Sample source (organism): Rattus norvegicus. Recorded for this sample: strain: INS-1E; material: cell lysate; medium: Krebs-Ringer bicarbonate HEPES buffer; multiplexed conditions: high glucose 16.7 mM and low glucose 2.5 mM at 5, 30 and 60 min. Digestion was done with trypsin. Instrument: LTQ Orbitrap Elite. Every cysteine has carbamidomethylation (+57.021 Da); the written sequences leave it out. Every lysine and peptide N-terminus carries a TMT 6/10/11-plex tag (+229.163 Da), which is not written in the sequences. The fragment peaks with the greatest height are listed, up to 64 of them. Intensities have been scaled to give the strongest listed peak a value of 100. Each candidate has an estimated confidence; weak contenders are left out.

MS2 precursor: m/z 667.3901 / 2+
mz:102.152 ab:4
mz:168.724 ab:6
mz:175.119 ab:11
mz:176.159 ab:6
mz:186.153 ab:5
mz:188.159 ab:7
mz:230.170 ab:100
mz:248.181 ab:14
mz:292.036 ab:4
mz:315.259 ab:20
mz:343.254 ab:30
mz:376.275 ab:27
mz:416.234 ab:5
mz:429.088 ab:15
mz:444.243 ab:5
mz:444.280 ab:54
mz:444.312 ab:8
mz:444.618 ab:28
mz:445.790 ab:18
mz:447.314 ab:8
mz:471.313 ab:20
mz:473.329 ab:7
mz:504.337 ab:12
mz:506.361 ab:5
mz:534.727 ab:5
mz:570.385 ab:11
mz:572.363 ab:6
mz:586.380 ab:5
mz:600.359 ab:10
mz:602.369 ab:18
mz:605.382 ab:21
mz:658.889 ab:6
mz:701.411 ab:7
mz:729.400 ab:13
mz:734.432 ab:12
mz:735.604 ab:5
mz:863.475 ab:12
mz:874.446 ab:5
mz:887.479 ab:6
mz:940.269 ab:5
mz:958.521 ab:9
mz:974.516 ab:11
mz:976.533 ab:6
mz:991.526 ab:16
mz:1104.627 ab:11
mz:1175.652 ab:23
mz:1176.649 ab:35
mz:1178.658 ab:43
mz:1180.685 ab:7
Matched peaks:
376.28	y1
447.31	y2
504.34	y3
605.38	y4
734.43	y5
863.48	y6
991.53	y7
343.25	b1
471.31	b2
600.36	b3
729.40	b4
887.48	b6
958.52	b7
974.52	y7-NH3
315.26	a1
572.36	a3
658.89	precursor-NH3²⁺
230.17	tag ion
First choice: LQEETGAK
ID confidence: very strong
Modifications: only the fixed ones | Elemental formula: C52[13C]8H102N12[15N]2O19 | Explained intensity: 47% | Order taken from the database: none